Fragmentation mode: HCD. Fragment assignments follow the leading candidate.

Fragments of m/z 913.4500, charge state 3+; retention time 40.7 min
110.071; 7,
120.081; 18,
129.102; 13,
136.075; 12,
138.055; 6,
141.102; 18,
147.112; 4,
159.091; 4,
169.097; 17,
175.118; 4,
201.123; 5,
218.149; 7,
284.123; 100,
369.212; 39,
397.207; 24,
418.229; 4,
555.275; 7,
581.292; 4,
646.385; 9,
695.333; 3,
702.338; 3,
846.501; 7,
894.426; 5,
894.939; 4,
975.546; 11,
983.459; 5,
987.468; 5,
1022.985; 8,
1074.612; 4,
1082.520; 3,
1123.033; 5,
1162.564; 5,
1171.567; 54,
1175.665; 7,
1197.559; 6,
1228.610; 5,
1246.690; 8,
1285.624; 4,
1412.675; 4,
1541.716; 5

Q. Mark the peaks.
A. 147.11 = y(1) +K | 218.15 = y(2) +A | 418.23 = y(4) +AE | 695.33 = y(6) +NY | 983.46 = y(8) +C[Carbamidomethyl]K | 1082.52 = y(9) +V | 1197.56 = y(10) +D | 1412.68 = y(12) +SK | 1541.72 = y(13) +E | 894.43 = y(15)^2 +FV | 987.47 = y(17)^2 +AD | 1022.99 = y(18)^2 +A | 1123.03 = y(20)^2 +SL | 1171.57 = y(21)^2 +P | 1285.62 = y(23)^2 +DL | 169.10 = b(2) +PA | 284.12 = b(3) +D | 397.21 = b(4) +L | 581.29 = b(6) +PS | 129.10 = y(1)-H2O | 201.12 = y(2)-NH3 | 1162.56 = y(21)-H2O^2 | 141.10 = a(2) | 369.21 = a(4) | 555.28 = int(PSLAAD) | 120.08 = Imm-F | 136.08 = Imm-Y

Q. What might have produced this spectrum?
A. PADLPSLAADFVESKDVC[Carbamidomethyl]KNYAEAK, firm, 99%

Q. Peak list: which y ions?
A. y1, y2, y4, y6, y8, y9, y10, y12, y13, y15, y17, y18, y20, y21 and y23.

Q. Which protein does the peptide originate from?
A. Albumin (ALB, P02768), residues 323 to 347.

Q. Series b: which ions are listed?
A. b2, b3, b4 and b6.